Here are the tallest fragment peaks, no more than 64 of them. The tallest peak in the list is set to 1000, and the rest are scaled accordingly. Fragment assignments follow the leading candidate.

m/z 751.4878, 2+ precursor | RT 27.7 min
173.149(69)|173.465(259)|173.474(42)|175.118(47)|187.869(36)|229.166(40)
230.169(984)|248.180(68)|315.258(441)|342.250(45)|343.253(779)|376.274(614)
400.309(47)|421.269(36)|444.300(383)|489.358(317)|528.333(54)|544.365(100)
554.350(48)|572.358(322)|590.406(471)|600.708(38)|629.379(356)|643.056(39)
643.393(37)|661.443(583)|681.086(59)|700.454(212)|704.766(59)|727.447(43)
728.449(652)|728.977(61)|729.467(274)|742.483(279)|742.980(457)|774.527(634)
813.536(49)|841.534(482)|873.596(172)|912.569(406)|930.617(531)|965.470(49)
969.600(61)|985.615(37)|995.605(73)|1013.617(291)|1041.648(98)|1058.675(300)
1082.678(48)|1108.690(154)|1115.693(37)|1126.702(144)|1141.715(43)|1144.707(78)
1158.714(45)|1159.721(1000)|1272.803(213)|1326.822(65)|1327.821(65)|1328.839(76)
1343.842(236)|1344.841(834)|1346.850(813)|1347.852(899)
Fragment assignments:
* 376.274 = y1 +K(+229.16)
* 489.358 = y2 +L
* 590.406 = y3 +T
* 661.443 = y4 +A
* 774.527 = y5 +L
* 873.596 = y6 +V
* 930.617 = y7 +G
* 1058.675 = y8 +Q
* 1159.721 = y9 +T
* 343.253 = b1 +(+229.16)-I
* 444.300 = b2 +T
* 572.358 = b3 +Q
* 629.379 = b4 +G
* 728.449 = b5 +V
* 841.534 = b6 +L
* 912.569 = b7 +A
* 1013.617 = b8 +T
* 1126.702 = b9 +L
* 1041.648 = y8-NH3
* 1141.715 = y9-H2O
* 554.350 = b3-H2O
* 995.605 = b8-H2O
* 1108.690 = b9-H2O
* 315.258 = a1
* 544.365 = a3
* 700.454 = a5
* 813.536 = a6
* 985.615 = a8
* 742.483 = precursor-H2O²⁺
* 742.980 = precursor-NH3²⁺
* 230.169 = tag ion
Potential peptides:
1. (+229.16)-ITQGVLATLK(+229.16) | 0.99
Mods: a TMT 6/10/11-plex tag on the N-terminus and a TMT 6/10/11-plex tag on K10 | Formula: C63[13C]8H126N14[15N]2O18 | Calculated monoisotopic mass: 1500.9645 Da | Source protein: argininosuccinate lyase (CTHT_0047460, G0S9W9) | Species: Chaetomium thermophilum | Residues the ladder does not order: none

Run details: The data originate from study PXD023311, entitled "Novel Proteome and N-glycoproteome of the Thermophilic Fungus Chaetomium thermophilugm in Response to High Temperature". The material is from Thermochaetoides thermophila. Sample details: strain: CGMCC 3.17990; material: mycelium; medium: CCM medium; time: 3 days growth; temperature: 30, 50 and 55 °C mixed in one TMT set; fraction: 12. Enzyme used for proteolysis: trypsin. The peptide ions were fragmented by HCD; the mass spectrometer was Q Exactive Plus.